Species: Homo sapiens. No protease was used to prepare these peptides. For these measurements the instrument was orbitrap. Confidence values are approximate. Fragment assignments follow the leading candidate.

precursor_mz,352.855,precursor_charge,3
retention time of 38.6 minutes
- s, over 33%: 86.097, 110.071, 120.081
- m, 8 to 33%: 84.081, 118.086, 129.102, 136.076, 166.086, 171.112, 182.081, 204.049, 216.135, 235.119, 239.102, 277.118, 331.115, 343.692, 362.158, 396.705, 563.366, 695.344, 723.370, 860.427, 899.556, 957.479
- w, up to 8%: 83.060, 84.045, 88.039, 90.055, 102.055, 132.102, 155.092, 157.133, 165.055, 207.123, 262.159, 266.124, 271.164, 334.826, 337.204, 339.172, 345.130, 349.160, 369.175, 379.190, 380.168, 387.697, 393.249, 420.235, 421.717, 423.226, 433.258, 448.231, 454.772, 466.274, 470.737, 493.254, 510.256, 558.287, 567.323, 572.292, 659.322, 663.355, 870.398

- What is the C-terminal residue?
  Phenylalanine, symbol F.

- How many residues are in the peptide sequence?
  Peptide length = 9 residues.

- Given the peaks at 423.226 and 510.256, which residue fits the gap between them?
  Here the gap is 87.030, a match for serine (S) with its residue mass of 87.032.

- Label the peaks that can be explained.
  y1 = 166.086; y3 = 423.226; y4 = 510.256; y6 = 723.370; y7 = 860.427; y8 = 957.479; b4 = 448.231; y2-H2O = 277.118; a4 = 420.235; internal PHN = 349.160; internal PHNVSK = 663.355; imm E-H2O = 84.045; imm K-NH3 = 84.081; imm E = 102.055; imm H = 110.071; imm F = 120.081

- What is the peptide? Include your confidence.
  VPHNVSKEF, probability 99%